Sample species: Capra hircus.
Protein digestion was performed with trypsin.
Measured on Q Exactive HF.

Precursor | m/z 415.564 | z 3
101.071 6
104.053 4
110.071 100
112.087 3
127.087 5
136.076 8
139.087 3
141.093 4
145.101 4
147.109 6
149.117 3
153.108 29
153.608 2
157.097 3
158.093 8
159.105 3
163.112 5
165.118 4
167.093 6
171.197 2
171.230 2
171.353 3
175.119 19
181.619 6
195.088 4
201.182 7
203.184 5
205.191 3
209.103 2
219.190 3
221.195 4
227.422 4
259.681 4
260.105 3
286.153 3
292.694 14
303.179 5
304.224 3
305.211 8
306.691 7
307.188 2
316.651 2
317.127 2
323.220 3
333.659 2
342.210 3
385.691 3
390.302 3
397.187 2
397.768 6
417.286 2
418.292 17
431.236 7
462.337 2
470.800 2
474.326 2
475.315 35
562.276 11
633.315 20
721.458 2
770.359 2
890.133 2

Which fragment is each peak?
101.07 immonium Q; 104.05 immonium M; 110.07 immonium H; 112.09 immonium R-NH3; 158.09 y(1)-NH3+; 167.09 int. GH-CO; 175.12 y(1)+; 195.09 int. GH; 209.10 int. HA; 260.11 int. MQ; 286.15 y(3)-NH3+; 303.18 y(3)+; 305.21 cleaved tag; 306.69 b(3)++; 317.13 int. MQG; 342.21 b(4)++; 385.69 y(7)++; 390.30 a(1)+; 418.29 b(1)+; 431.24 y(4)+; 475.32 b(2)+; 562.28 y(5)+; 633.32 y(6)+; 770.36 y(7)+

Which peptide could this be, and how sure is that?
[iTRAQ8plex]-LGHAMQGAR [99%]